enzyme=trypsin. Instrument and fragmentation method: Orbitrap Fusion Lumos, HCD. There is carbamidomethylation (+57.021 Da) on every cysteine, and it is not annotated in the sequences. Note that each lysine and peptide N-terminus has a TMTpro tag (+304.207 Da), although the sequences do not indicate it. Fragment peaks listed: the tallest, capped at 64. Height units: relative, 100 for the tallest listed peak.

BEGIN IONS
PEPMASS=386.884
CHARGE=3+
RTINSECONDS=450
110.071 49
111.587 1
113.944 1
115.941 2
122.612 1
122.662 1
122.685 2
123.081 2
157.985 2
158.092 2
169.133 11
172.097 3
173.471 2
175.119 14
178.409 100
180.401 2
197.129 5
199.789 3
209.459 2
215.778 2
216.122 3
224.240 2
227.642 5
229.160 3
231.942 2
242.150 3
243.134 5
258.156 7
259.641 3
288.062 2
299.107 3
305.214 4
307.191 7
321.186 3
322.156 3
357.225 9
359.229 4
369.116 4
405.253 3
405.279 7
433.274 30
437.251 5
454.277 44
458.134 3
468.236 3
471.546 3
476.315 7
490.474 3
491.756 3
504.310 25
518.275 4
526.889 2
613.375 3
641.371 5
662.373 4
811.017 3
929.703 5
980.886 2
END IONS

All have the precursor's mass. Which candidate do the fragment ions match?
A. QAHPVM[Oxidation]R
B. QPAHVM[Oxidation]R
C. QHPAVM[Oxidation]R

A (QAHPVM[Oxidation]R).

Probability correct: 95%
Peak labels: 110.071: imm H | 158.092: y1-NH3 | 175.119: y1 | 227.642: y4-CH4SO²⁺ | 258.156: y2-CH4SO | 259.641: y4²⁺ | 305.214: whole tag | 321.186: b3²⁺ | 322.156: y2 | 357.225: y3-CH4SO | 405.279: a1 | 433.274: b1 | 454.277: y4-CH4SO | 476.315: a2 | 504.310: b2 | 518.275: y4 | 613.375: a3 | 641.371: b3 | 662.373: y6-CH4SO